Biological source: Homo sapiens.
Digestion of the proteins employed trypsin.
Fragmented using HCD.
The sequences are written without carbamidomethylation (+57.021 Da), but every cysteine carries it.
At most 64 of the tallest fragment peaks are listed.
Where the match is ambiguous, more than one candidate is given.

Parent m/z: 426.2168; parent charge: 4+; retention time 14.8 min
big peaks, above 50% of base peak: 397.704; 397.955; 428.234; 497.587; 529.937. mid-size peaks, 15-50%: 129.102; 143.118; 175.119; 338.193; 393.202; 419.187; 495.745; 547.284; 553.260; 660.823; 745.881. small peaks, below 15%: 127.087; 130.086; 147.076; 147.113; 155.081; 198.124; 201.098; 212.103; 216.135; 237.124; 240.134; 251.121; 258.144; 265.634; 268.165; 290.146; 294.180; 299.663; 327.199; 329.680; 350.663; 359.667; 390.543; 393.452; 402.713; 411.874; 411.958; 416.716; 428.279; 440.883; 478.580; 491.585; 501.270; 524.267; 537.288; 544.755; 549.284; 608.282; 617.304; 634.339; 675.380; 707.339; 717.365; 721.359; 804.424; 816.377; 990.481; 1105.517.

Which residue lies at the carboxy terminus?
That is arginine (R).

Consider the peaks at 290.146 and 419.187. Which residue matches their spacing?
Spacing 129.041 -> glutamate (E), residue mass 129.043.

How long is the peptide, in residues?
Its length is 16 residues.

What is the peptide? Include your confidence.
  GGPGLSKN[Deamidated]GEEKKEDR, probability 0.99

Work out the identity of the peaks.
- internal-GP-CO, 127.087
- internal-GP, 155.081
- y1, 175.119
- internal-SK-H2O, 198.124
- b3, 212.103
- internal-SK, 216.135
- internal-EK-H2O, 240.134
- internal-EK, 258.144
- y4-NH3++, 265.634
- internal-PGL, 268.165
- y2, 290.146
- y5-NH3++, 329.680
- y5++, 338.193
- y14++++, 397.704
- y14++++ 13C, 397.955
- y6++, 402.713
- y10+++, 411.874
- y15++++, 411.958
- y3, 419.187
- y11+++, 440.883
- y12+++, 478.580
- y8++, 495.745
- y13+++, 497.587
- internal-KKED, 501.270
- y14+++, 529.937
- y4, 547.284
- y9++, 553.260
- y10++, 617.304
- y11++, 660.823
- y5, 675.380
- y12++, 717.365
- y13++, 745.881
- y6, 804.424
- y8, 990.481
- y9, 1105.517